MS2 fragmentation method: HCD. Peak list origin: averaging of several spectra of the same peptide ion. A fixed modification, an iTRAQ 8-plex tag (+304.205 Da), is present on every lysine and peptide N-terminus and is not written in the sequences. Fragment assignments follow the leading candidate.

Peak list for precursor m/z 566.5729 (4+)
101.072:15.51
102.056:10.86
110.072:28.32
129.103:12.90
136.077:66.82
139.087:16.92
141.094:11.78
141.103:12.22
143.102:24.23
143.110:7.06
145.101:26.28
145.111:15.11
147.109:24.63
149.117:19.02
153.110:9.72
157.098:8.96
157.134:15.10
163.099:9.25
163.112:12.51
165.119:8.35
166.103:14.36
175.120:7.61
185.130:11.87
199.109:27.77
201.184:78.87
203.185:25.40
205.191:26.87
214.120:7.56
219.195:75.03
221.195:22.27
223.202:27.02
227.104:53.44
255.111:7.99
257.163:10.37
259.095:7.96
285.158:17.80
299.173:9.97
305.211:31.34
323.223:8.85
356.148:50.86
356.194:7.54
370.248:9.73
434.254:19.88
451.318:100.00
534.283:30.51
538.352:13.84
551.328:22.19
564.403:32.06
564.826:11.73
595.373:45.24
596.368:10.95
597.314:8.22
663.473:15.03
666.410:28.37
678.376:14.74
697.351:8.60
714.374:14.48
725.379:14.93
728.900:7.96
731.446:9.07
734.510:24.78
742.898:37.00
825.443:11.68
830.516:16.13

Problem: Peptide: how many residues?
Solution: The peptide has 13 residues.

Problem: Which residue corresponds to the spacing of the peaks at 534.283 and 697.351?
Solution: A difference of 163.068 is observed; it matches tyrosine (Y), residue mass 163.063.

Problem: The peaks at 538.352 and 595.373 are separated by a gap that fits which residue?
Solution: Between the peaks lies a gap of 57.021, matching glycine (G), for which the residue mass is 57.021.

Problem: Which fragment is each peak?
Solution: 451.318: y(1) | 136.077: immonium Y | 356.148: int(PEE) | 595.373: y(3) | 742.898: b(8)²⁺ | 305.211: whole tag | 534.283: b(3) | 666.410: y(4) | 678.376: b(7)²⁺ | 538.352: y(2) | 596.368: y(3) M+1 | 102.056: immonium E | 697.351: b(4)

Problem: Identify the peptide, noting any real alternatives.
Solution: GGDYKPEEIAGSK
Match confidence: secure